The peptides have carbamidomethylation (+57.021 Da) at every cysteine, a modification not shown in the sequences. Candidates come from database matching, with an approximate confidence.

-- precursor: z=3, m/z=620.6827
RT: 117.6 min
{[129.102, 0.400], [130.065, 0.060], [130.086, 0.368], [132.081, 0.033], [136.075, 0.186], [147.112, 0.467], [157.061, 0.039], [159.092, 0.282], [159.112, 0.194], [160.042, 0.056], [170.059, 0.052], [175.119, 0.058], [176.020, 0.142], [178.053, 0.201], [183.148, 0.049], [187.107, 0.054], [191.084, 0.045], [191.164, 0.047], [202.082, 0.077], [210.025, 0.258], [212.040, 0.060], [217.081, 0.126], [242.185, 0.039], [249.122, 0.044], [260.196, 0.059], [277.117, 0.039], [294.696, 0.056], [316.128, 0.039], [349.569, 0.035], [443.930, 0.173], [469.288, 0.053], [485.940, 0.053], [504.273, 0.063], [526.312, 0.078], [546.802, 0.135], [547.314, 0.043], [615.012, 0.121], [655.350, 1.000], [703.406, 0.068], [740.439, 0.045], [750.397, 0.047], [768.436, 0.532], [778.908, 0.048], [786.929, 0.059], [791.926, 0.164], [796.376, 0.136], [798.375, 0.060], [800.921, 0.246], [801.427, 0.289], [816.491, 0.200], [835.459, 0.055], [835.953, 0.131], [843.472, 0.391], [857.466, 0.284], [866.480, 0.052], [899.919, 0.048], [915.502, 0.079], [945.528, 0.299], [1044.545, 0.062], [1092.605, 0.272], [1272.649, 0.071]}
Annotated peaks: y1 +K (147.112); y2 +L (260.196); y5++ +RAT (294.696); y6 +D (703.406); y7 +L (816.491); y8 +E (945.528); y9 +F (1092.605); y9++ (546.802); b4 (469.288); b5 +G (526.312); b6 +E (655.350); b7 +I (768.436); b8 +F (915.502); b9 +E (1044.545); b11 +LD (1272.649); b13++ +RA (750.397); b14++ +T (800.921); b15++ +L (857.466); y1-H2O (129.102); y1-NH3 (130.086); y2-H2O (242.185); y15-H2O++ (843.472); b14-H2O++ (791.926); a7 (740.439); p-NH3+++ (615.012); internal FE-CO (249.122); internal FE (277.117); b14++ M+1 (801.427)
First choice: RAQLGEIFELDRATLK, 99%
Mods: none
Molecular formula: C82H138N24O25
Matched intensity: 66%
Cleavages seen: 11 of 15
Protein: Photosystem II CP47 reaction center protein (psbB, P56777)
Neutral mass: 1859.026 Da

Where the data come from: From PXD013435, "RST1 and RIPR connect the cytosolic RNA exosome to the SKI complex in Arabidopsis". The biological material was derived from Arabidopsis thaliana. Experimental condition: strain: Col-0; material: flower buds. The proteins underwent trypsin digestion. These spectra were measured on Q Exactive.